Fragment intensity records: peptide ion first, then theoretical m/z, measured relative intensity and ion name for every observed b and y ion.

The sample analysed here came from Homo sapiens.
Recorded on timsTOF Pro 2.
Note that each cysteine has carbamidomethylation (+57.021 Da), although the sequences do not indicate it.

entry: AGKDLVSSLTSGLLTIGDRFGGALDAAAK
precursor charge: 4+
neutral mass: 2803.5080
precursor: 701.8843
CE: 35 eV
       MZ  Relative Annotation
=============================
   257.16       551        b3
   292.67       584     b6 2+
   360.22       303        y4
   372.19       528        b4
   475.25       719        y5
   485.27       573        b5
   486.77       259    b10 2+
   530.29       146    b11 2+
   538.80       483    y11 2+
   558.80       393    b12 2+
   584.34       348        b6
   588.34       764        y6
   596.31       416    y12 2+
   624.82       259    y13 2+
   681.36       259    y14 2+
   716.39       528        y8
   731.89      1000    y15 2+
   758.40       472        b8
   773.42       371        y9
   788.43       405    y16 2+
   871.49       584        b9
   873.48       494    y18 2+
   920.48       506       y10
   967.52       562    y20 2+
   972.54       169       b10
  1067.58       326    y22 2+
  1116.59       382       b12
  1229.67       112       b13
  1248.63       247       y13
  1342.76       135       b14
  1361.72       247       y14

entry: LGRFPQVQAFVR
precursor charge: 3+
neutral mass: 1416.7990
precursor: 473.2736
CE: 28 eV
       MZ  Relative Annotation
=============================
   327.21       583        b3
   350.20       407     b6 2+
   399.73       343     b7 2+
   421.26       556        y3
   472.77        93     y8 2+
   474.28      1000        b4
   492.29       676        y4
   571.34       120        b5
   620.35       852        y5
   622.35       102    b11 2+
   624.35       639    y10 2+
   652.86       111    y11 2+
   699.39       481        b6
   719.42       491        y6
   798.46       269        b7

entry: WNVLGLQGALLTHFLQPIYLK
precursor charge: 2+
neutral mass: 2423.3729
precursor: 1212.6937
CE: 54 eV
       MZ  Relative Annotation
=============================
   260.20       139        y2
   400.20       316        b3
   423.26       367        y3
   570.30       127        b5
   633.40       861        y5
   761.46       279        y6
   811.45       570        b7
   939.50       139        b9
  1021.61       291        y8
  1052.59       380       b10
  1266.72       253       b12
  1372.80       139       y11
  1556.92       139       y13
  1613.94      1000       y14
  1663.93       152       b15

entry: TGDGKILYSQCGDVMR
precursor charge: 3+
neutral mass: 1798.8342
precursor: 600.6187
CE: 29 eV
       MZ  Relative Annotation
=============================
   274.10       179        b3
   306.16       250        y2
   369.16       242     y6 2+
   405.23       612        y3
   424.73       125     b8 2+
   433.19       233     y7 2+
   459.22       196        b5
   468.25       154     b9 2+
   476.70       283     y8 2+
   520.25       192        y4
   532.27       104    b10 2+
   558.23       188     y9 2+
   572.30       429        b6
   577.28      1000        y5
   685.39       417        b7
   735.37       342    y12 2+
   737.31       837        y6
   763.88        42    y13 2+
   813.37       292    b15 2+
   821.39       179    y14 2+
   848.45       183        b8
   865.37       342        y7
   935.48        42        b9
   952.40       392        y8
  1063.54       125       b10
  1115.46        46        y9
  1223.57        96       b11
  1228.54       238       y10
  1341.63        50       y11

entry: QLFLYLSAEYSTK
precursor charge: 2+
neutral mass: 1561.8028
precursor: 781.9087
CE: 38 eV
       MZ  Relative Annotation
=============================
   242.15       375        b2
   335.19       542        y3
   389.22       667        b3
   498.26       260        y4
   502.30       573        b4
   627.30       604        y5
   665.37       417        b5
   698.34       219        y6
   785.37       125        y7
   898.45      1000        y8
  1061.52       542        y9
  1065.56       458        b9
  1174.60       708       y10
  1321.67       510       y11